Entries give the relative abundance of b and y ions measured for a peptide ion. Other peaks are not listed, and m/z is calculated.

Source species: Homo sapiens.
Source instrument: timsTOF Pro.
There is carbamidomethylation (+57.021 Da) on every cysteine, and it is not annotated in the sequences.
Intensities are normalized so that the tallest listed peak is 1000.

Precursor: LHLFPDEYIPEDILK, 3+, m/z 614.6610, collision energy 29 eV
364.234 / 767 <b3>; 488.308 / 955 <y4>; 508.248 / 1000 <b8++>; 511.303 / 556 <b4>
617.350 / 925 <y5>; 714.403 / 744 <y6>; 723.382 / 248 <b6>; 827.487 / 722 <y7>
852.425 / 526 <b7>; 1015.488 / 143 <b8>; 1128.572 / 293 <b9>

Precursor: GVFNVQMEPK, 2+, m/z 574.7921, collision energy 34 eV
244.166 / 701 <y2>; 373.208 / 444 <y3>; 418.208 / 239 <b4>; 504.249 / 432 <y4>
632.307 / 214 <y5>; 731.376 / 316 <y6>; 776.376 / 406 <b7>; 845.419 / 1000 <y7>
992.487 / 380 <y8>

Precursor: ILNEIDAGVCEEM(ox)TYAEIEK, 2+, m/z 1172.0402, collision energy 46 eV
470.261 / 718 <b4>; 583.345 / 702 <b5>; 589.319 / 718 <y5>; 698.372 / 589 <b6>
769.409 / 379 <b7>; 826.430 / 460 <b8>; 925.499 / 1000 <b9>; 1000.466 / 476 <y8>
1085.530 / 693 <b10>; 1214.572 / 379 <b11>; 1517.650 / 145 <y12>

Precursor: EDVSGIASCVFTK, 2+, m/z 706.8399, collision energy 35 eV
245.077 / 625 <b2>; 344.145 / 376 <b3>; 395.229 / 349 <y3>; 431.177 / 259 <b4>
488.199 / 407 <b5>; 601.283 / 392 <b6>; 654.328 / 481 <y5>; 741.360 / 349 <y6>
812.397 / 1000 <y7>; 925.481 / 265 <y8>; 982.503 / 476 <y9>; 1069.535 / 190 <y10>
1168.603 / 772 <y11>

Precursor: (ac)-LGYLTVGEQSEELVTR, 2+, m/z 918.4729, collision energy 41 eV
276.167 / 612 <y2>; 746.404 / 367 <y6>; 746.408 / 601 <b7>; 833.436 / 1000 <y7>
875.451 / 287 <b8>; 1003.509 / 383 <b9>; 1090.537 / 101 <y9>; 1090.542 / 575 <b10>

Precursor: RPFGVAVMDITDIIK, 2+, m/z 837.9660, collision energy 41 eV
373.281 / 729 <y3>; 557.319 / 839 <b5>; 628.357 / 483 <b6>; 702.440 / 593 <y6>
727.425 / 796 <b7>; 858.465 / 1000 <b8>; 973.492 / 958 <b9>; 1086.576 / 712 <b10>
1302.651 / 93 <b12>; 1415.735 / 424 <b13>

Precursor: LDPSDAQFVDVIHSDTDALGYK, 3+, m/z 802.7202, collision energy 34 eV
310.176 / 545 <y2>; 528.230 / 591 <b5>; 599.267 / 674 <b6>; 659.836 / 629 <y12++>
727.326 / 379 <b7>; 840.417 / 1000 <y15++>; 904.447 / 826 <y16++>; 969.452 / 462 <y9>
997.479 / 485 <y18++>; 1040.995 / 167 <y19++>; 1089.521 / 955 <y20++>; 1106.511 / 492 <y10>